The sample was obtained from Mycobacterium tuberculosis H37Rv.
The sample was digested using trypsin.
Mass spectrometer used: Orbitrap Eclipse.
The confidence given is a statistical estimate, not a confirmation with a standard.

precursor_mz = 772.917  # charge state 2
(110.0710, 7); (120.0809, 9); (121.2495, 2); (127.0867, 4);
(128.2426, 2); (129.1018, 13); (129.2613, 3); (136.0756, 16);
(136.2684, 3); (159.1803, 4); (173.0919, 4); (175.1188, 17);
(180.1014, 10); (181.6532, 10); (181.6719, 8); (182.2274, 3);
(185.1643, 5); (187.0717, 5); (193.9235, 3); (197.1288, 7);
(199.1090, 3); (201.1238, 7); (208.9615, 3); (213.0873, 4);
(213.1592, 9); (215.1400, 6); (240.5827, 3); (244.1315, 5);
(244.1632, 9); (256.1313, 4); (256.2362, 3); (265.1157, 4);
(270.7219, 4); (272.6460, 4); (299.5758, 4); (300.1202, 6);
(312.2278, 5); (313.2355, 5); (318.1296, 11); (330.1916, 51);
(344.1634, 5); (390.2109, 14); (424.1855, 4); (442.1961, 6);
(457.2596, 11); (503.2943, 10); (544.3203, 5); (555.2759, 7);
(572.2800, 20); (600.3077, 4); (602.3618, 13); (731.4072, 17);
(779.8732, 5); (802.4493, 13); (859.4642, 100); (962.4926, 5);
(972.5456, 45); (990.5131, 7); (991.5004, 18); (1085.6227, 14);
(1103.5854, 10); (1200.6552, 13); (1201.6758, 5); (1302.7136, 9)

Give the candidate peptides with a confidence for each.
AATTDLLGAEVIGSAR (confidence 99%)

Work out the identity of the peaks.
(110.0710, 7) none; (120.0809, 9) none; (121.2495, 2) none; (127.0867, 4) none;
(128.2426, 2) none; (129.1018, 13) none; (129.2613, 3) none; (136.0756, 16) none;
(136.2684, 3) none; (159.1803, 4) none; (173.0919, 4) int AT; (175.1188, 17) y1+;
(180.1014, 10) none; (181.6532, 10) none; (181.6719, 8) none; (182.2274, 3) none;
(185.1643, 5) int VI-CO; (187.0717, 5) none; (193.9235, 3) none; (197.1288, 7) none;
(199.1090, 3) none; (201.1238, 7) none; (208.9615, 3) none; (213.0873, 4) none;
(213.1592, 9) int VI; (215.1400, 6) none; (240.5827, 3) none; (244.1315, 5) b3+;
(244.1632, 9) none; (256.1313, 4) none; (256.2362, 3) none; (265.1157, 4) none;
(270.7219, 4) none; (272.6460, 4) none; (299.5758, 4) none; (300.1202, 6) int TTD-H2O;
(312.2278, 5) none; (313.2355, 5) none; (318.1296, 11) int TTD; (330.1916, 51) none;
(344.1634, 5) none; (390.2109, 14) y4+; (424.1855, 4) none; (442.1961, 6) b5-H2O+;
(457.2596, 11) none; (503.2943, 10) y5+; (544.3203, 5) none; (555.2759, 7) b6-H2O+;
(572.2800, 20) none; (600.3077, 4) none; (602.3618, 13) y6+; (731.4072, 17) y7+;
(779.8732, 5) none; (802.4493, 13) y8+; (859.4642, 100) y9+; (962.4926, 5) none;
(972.5456, 45) y10+; (990.5131, 7) none; (991.5004, 18) none; (1085.6227, 14) y11+;
(1103.5854, 10) none; (1200.6552, 13) y12+; (1201.6758, 5) none; (1302.7136, 9) none

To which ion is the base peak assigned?
That peak, m/z 859.4642, is y9+: the last 9 residues (GAEVIGSAR), charge 1+.

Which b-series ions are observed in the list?
b3.

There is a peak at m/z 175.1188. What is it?
The ion observed at m/z 175.1188 is y1+. It represents the last residue (R), charge 1+.

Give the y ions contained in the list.
y1, y4, y5, y6, y7, y8, y9, y10, y11 and y12.